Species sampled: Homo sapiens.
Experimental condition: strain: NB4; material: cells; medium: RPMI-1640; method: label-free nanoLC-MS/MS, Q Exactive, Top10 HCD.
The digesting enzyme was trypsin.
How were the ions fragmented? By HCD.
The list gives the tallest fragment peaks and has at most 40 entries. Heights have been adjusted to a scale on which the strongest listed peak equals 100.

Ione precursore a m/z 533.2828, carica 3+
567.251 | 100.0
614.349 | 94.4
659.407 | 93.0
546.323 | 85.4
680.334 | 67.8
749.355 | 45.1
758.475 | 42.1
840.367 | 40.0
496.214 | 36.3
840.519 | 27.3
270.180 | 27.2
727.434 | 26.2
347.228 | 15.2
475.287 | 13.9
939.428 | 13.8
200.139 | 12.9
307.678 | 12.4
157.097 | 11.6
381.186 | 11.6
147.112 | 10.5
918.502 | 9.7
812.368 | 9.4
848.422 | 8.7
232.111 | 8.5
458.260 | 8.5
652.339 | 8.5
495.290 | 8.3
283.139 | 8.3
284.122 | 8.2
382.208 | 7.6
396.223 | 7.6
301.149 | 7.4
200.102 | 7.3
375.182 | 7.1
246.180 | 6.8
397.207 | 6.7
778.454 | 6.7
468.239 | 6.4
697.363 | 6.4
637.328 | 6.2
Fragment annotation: [(147.112, "y1 +K"), (246.180, "y2 +V"), (347.228, "y3 +T"), (475.287, "y4 +Q"), (546.323, "y5 +A"), (659.407, "y6 +L"), (758.475, "y7 +V"), (918.502, "y8 +C[+57.0215]"), (381.186, "b3 +[+43.0058]-SLH"), (496.214, "b4 +D"), (567.251, "b5 +A"), (680.334, "b6 +L"), (840.367, "b7 +C[+57.0215]"), (939.428, "b8 +V"), (458.260, "y4-NH3"), (652.339, "a6"), (812.368, "a7"), (200.102, "int(AQ)"), (283.139, "int(AQT-H2O)"), (301.149, "int(AQT)")]
Likeliest peptide: [+43.0058]-SLHDALC[+57.0215]VLAQTVK
How sure: 0.99
PTMs: carbamylation on the N-terminus and carbamidomethylation on C7
Monoisotopic mass: 1596.8294 Da
Mass error: -1.8 ppm
Explained intensity: 63%
Cleavages seen: 11 of 13
Order not shown by the fragments: S1-H3